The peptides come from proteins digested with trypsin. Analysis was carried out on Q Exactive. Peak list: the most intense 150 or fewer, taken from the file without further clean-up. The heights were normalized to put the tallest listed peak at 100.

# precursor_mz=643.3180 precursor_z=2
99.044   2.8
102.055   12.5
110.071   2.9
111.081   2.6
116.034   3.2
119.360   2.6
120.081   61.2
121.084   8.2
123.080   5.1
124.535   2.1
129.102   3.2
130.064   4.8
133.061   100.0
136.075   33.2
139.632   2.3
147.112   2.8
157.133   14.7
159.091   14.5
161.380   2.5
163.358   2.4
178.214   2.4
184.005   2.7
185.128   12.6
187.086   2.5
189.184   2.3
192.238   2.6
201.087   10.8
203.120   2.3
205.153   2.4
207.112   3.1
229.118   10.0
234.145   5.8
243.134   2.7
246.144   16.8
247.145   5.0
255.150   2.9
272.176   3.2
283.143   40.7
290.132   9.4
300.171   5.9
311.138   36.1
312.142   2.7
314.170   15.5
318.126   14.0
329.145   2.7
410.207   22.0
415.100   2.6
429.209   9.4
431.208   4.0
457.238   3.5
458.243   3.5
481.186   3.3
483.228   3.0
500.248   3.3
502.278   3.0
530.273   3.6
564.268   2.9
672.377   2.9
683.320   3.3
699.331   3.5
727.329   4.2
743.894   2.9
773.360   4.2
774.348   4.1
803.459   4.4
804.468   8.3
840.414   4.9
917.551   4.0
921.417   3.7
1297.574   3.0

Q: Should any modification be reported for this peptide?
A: Negative.

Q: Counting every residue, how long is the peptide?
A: Peptide length = 10 residues.

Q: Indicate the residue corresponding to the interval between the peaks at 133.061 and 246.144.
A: The spacing of 113.083 matches leucine or isoleucine (L/I), whose residue mass is 113.084.

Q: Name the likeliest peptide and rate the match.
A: YFVMWLEALN (0.99)

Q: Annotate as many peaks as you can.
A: E immonium (102.055) | y1-NH3 (116.034) | F immonium (120.081) | F immonium iso1 (121.084) | y1 (133.061) | Y immonium (136.075) | internal-AL-CO (157.133) | W immonium (159.091) | internal-AL (185.128) | internal-EA (201.087) | y2-NH3 (229.118) | internal-LE (243.134) | y2 (246.144) | internal-FV (247.145) | internal-WL-CO (272.176) | a2 (283.143) | internal-MW-CO (290.132) | internal-WL (300.171) | b2 (311.138) | b2 iso1 (312.142) | internal-LEA (314.170) | internal-MW (318.126) | b3 (410.207) | internal-WLE (429.209) | internal-MWL (431.208) | internal-WLEA (500.248) | a5 (699.331) | b5 (727.329) | b6 (840.414)

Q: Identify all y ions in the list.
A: y1 and y2.

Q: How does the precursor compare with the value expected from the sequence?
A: We calculate m/z 643.3179, so the error is +0.1 ppm.

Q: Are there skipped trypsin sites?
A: No missed sites.